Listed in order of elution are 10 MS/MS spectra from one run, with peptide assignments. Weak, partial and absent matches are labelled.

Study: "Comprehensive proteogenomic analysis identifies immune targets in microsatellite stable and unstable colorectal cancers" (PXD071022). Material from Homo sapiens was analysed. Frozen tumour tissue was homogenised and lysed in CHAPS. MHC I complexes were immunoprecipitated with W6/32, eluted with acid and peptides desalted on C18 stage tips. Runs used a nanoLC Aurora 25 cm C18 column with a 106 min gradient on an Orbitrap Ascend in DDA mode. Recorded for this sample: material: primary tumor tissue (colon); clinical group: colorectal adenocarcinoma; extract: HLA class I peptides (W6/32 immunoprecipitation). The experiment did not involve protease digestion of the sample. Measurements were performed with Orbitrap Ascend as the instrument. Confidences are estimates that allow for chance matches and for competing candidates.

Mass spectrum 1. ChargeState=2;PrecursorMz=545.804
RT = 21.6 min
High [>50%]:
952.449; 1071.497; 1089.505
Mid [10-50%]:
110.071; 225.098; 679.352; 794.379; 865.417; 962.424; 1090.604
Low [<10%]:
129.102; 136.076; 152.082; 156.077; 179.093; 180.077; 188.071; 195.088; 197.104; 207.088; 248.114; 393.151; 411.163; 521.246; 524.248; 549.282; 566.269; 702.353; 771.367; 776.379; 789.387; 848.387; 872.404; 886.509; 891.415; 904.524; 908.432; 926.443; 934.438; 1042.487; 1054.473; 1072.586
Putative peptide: KAKREVSSW - 60%
Matched peaks: 886.509: b8, 1090.604: precursor
Further peaks fit a co-eluting peptide: HSADLNRNY, charge 2, m/z 545.26; its peaks: 225.098: b2, 411.163: b4, 524.248: b5, 566.269: y4, 679.352: y5, 794.379: y6, 865.417: y7, 908.432: b8, 952.449: y8

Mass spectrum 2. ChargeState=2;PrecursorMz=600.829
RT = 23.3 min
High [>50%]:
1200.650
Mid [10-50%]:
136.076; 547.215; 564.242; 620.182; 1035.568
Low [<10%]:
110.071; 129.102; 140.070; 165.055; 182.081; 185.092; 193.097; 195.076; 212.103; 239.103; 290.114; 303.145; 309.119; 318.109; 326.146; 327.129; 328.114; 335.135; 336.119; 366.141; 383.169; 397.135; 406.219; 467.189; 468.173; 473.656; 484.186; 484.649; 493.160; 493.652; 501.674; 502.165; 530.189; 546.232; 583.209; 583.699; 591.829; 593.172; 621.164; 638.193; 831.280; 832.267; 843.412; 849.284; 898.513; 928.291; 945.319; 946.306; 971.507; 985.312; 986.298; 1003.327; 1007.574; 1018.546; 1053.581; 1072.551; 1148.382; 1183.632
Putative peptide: KTKNAQQVHF - 90%
Cleavages seen: 5 of 9
Matched peaks: 303.145: y2, 843.412: y7, 971.507: y8, 1072.551: y9, 898.513: b8, 1035.568: b9, 1018.546: b9-NH3, 1007.574: a9, 591.829: precursor-H2O++, 1200.650: precursor, 110.071: H immonium

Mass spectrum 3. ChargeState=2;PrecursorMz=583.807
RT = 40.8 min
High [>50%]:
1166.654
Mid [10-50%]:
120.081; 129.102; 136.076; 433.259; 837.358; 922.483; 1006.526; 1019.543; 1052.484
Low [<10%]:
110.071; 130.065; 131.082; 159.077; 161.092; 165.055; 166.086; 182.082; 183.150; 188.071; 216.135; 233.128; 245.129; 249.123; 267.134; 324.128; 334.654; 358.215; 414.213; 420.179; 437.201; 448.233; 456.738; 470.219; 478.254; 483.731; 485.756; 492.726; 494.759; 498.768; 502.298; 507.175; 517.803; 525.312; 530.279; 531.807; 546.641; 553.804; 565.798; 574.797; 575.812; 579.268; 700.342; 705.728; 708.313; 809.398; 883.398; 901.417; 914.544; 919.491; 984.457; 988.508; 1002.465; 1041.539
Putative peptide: FPLTKSASSSAA - 90%
Cleavages seen: 5 of 11
Matched peaks: 161.092: y2, 809.398: y9, 922.483: y10, 1019.543: y11, 245.129: b2, 358.215: b3, 919.491: b9, 1006.526: b10, 988.508: b10-H2O, 494.759: b10-H2O++, 530.279: b11-H2O++, 574.797: precursor-H2O++, 120.081: F immonium
Further peaks fit a co-eluting peptide: IYHNTASNTF, charge 2, m/z 584.28; its peaks: 166.086: y1, 267.134: y2, 414.213: b3, 700.342: b6, 901.417: b8, 1002.465: b9

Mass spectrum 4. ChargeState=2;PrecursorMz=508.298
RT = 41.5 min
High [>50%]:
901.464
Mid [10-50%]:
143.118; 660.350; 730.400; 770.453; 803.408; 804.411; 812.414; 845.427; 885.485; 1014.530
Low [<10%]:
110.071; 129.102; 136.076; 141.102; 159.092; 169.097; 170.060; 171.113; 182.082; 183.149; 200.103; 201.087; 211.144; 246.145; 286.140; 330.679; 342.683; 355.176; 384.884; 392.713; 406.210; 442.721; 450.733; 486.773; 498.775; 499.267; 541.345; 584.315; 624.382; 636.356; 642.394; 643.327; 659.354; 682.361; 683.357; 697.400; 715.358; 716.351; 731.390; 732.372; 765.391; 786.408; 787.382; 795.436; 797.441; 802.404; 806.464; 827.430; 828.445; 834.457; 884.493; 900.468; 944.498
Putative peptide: VSRVVTQNI - 90%
Cleavages seen: 4 of 8
Matched peaks: 246.145: y2, 541.345: b5, 642.394: b6, 770.453: b7, 884.493: b8, 169.097: b2-H2O, 624.382: b6-H2O
Further peaks fit a co-eluting peptide: AVDAARLHY, charge 2, m/z 508.27; its peaks: 171.113: b2, 182.082: y1, 286.140: b3, 584.315: b6, 697.400: b7, 730.400: y6, 834.457: b8, 845.427: y7, 944.498: y8

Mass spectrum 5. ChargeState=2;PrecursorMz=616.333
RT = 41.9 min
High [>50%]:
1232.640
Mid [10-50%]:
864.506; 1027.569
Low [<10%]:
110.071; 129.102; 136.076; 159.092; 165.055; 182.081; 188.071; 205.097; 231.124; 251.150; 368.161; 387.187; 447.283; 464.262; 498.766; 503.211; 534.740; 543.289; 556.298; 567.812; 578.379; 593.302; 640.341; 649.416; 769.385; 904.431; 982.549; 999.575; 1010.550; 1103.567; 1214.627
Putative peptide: KAKHLASQYW - 99%
Cleavages seen: 6 of 9
Matched peaks: 205.097: y1, 368.161: y2, 904.431: y7, 1103.567: y9, 578.379: b5, 649.416: b6, 864.506: b8, 1027.569: b9, 447.283: b4-H2O, 1010.550: b9-NH3, 999.575: a9, 110.071: H immonium, 136.076: Y immonium, 159.092: W immonium

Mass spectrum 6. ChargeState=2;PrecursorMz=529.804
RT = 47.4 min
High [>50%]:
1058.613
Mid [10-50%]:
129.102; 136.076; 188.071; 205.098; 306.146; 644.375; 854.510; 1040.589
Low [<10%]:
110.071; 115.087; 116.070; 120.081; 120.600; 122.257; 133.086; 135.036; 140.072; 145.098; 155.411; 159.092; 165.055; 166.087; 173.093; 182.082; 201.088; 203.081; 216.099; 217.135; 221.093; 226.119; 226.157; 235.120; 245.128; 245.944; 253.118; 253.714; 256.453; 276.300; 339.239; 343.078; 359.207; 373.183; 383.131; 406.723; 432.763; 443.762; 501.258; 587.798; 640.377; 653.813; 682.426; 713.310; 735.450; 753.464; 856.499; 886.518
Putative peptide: ATNKPKITW - 99%
Cleavages seen: 5 of 8
Matched peaks: 205.098: y1, 306.146: y2, 644.375: y5, 886.518: y7, 443.762: y7++, 173.093: b2, 640.377: b6, 753.464: b7, 854.510: b8, 735.450: b7-H2O, 145.098: a2, 339.239: int(PKI), 159.092: W immonium

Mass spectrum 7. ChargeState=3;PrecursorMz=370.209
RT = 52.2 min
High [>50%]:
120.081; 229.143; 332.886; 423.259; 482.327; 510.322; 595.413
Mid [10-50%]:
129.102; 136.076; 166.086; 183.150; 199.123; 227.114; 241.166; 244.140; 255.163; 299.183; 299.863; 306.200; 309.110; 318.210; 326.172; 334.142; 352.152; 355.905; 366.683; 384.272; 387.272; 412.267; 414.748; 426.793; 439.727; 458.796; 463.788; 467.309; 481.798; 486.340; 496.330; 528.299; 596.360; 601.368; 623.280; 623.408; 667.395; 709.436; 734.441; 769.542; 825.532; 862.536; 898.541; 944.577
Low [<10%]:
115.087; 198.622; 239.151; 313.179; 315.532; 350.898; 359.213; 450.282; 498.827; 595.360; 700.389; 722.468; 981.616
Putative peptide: SRYTDVRLV - 90%
Cleavages seen: 5 of 8
Matched peaks: 387.272: y3, 486.340: y4, 601.368: y5, 244.140: b2, 623.280: b5, 439.727: b7++, 227.114: b2-NH3, 136.076: Y immonium

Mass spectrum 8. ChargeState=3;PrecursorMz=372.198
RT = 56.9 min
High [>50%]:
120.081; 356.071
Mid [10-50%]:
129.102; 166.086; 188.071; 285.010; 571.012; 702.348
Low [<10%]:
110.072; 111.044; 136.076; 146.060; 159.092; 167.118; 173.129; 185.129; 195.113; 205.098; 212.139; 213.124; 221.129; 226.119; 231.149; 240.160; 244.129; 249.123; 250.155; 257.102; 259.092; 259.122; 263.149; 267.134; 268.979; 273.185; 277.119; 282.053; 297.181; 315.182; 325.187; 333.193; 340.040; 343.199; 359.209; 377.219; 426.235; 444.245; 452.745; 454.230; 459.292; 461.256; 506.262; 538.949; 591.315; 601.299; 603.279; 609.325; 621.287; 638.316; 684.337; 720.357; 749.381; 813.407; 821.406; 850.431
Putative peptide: KTFEDKVTF - 99%
Cleavages seen: 6 of 8
Matched peaks: 166.086: y1, 267.134: y2, 609.325: y5, 377.219: b3, 506.262: b4, 621.287: b5, 749.381: b6, 249.123: y2-H2O, 591.315: y5-H2O, 720.357: y6-H2O, 212.139: b2-H2O, 213.124: b2-NH3, 359.209: b3-H2O, 603.279: b5-H2O, 343.199: int(DKV), 444.245: int(DKVT), 120.081: F immonium

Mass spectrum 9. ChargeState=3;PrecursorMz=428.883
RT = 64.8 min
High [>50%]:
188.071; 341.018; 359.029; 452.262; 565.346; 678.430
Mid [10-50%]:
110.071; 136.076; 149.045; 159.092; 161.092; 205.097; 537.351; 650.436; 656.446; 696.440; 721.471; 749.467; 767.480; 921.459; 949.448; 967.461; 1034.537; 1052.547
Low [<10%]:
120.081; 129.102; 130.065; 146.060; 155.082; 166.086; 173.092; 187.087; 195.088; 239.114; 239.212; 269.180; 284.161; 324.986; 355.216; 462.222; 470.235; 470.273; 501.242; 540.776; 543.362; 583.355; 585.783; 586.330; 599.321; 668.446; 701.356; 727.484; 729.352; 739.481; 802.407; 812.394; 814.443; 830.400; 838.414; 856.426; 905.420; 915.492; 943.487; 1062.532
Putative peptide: HTLDDRTQLW - 90%
Cleavages seen: 3 of 9
Matched peaks: 205.097: y1, 239.114: b2, 967.461: b8, 540.776: b9++, 187.087: y1-H2O, 949.448: b8-H2O, 1062.532: b9-H2O, 110.071: H immonium, 159.092: W immonium

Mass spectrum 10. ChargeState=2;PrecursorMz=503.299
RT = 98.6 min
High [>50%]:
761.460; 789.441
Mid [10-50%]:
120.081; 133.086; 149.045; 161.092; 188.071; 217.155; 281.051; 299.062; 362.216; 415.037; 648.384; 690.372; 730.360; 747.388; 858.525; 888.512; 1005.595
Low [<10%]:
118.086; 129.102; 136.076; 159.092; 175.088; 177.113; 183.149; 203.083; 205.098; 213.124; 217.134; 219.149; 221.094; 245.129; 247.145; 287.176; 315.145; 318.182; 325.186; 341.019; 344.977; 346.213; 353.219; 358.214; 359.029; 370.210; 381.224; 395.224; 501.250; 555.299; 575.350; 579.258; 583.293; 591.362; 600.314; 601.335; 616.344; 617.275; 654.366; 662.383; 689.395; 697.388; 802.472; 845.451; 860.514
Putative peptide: FPLGFVARV - 99%
Cleavages seen: 5 of 8
Matched peaks: 118.086: y1, 591.362: y5, 648.384: y6, 761.460: y7, 858.525: y8, 245.129: b2, 358.214: b3, 888.512: b8, 217.134: a2, 860.514: a8, 1005.595: precursor, 318.182: int(LGF), 120.081: F immonium